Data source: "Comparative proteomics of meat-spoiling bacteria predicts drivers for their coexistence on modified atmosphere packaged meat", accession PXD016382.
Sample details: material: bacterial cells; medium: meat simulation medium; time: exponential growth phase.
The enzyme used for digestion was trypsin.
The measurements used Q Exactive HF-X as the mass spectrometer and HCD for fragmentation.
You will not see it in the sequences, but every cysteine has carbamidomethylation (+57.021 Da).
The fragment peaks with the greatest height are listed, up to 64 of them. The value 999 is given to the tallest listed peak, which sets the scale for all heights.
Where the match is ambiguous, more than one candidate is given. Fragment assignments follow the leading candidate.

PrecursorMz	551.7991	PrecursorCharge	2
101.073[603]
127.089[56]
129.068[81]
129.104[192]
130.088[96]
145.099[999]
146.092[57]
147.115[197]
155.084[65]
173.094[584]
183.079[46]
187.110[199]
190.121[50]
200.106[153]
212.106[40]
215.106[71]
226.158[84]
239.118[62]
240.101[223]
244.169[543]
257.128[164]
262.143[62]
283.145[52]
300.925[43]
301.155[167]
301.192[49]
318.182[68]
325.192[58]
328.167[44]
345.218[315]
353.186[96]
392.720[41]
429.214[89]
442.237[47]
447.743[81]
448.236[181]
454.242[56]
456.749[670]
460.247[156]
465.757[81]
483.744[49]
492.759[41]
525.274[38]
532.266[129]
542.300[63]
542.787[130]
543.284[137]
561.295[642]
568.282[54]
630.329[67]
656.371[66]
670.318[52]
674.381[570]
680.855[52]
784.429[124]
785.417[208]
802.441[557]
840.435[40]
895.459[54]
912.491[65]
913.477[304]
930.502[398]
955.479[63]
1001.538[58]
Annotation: 101.07 is Imm-Q, 129.10 is y1-18, 130.09 is y1-17, 145.10 is a2, 147.12 is y1, 155.08 is b2-18, 173.09 is b2, 200.11 is internal AQ, 226.16 is y2-18, 244.17 is y2, 257.13 is internal QQ, 283.15 is b3-18, 301.16 is b3, 328.17 is internal AQQ, 345.22 is y3, 392.72 is y7-18^2, 429.21 is b4, 442.24 is y4-18, 456.75 is y8-18^2, 460.25 is y4, 465.76 is y8^2, 492.76 is y9-17^2, 525.27 is b5-17, 542.30 is b5, 543.28 is precursor-17^2, 561.30 is y5, 656.37 is y6-18, 674.38 is y6, 784.43 is y7-18, 785.42 is y7-17, 802.44 is y7, 912.49 is y8-18, 913.48 is y8-17, 930.50 is y8, 1001.54 is y9
Proposed peptides:
- TAQQLTDTPK (confident, 99%)
Monoisotopic mass: 1101.5666 Da
Explained intensity: 79%
Bond coverage: 9 of 9
Protein: Uncharacterized protein (CKN69_05795, A0A2R8A2G1)
Location: 68-77
Taxon: Carnobacterium divergens
Observed mass: 1101.584 Da
Order not shown by the fragments: none